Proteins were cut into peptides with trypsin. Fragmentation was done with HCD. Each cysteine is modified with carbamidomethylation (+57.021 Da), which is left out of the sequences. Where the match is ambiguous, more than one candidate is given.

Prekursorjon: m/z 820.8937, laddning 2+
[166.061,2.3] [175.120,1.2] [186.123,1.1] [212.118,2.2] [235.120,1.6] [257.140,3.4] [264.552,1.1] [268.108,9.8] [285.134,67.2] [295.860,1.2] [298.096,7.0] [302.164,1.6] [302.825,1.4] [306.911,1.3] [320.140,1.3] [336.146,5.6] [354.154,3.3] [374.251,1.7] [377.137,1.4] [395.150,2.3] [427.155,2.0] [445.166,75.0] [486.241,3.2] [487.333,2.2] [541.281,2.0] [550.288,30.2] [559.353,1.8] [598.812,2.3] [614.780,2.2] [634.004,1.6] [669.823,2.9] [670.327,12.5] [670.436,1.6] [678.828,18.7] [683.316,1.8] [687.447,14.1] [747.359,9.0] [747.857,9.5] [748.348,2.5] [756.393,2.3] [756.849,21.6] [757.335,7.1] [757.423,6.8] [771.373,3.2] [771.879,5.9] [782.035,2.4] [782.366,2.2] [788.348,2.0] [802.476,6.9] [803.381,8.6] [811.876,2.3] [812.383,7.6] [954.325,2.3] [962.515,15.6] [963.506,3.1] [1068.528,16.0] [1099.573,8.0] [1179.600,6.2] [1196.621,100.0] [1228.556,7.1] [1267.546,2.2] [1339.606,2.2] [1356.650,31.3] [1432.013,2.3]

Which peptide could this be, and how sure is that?
1. FHCPHCDTVIARK (99%)

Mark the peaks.
235.120 (int PH), 257.140 (a2), 285.134 (b2), 298.096 (int HC), 374.251 (y3), 395.150 (int HCP), 427.155 (b3-H2O), 445.166 (b3), 487.333 (y4), 541.281 (y9-H2O^2), 550.288 (y9^2), 598.812 (y10^2), 669.823 (y11-H2O^2), 678.828 (y11^2), 687.447 (y6), 747.359 (y12^2), 747.857 (y12^2 isotope), 802.476 (y7), 812.383 (precursor-NH3^2), 954.325 (b7), 962.515 (y8), 1099.573 (y9), 1179.600 (y10-NH3), 1196.621 (y10), 1267.546 (b10), 1356.650 (y11)

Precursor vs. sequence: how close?
From the calculated m/z, 820.8929, an error of +1.0 ppm follows.

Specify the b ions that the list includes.
b2, b3, b7 and b10.

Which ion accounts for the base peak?
The peak at m/z 1196.621 is y10: the last 10 residues (PHCDTVIARK), charge 1+.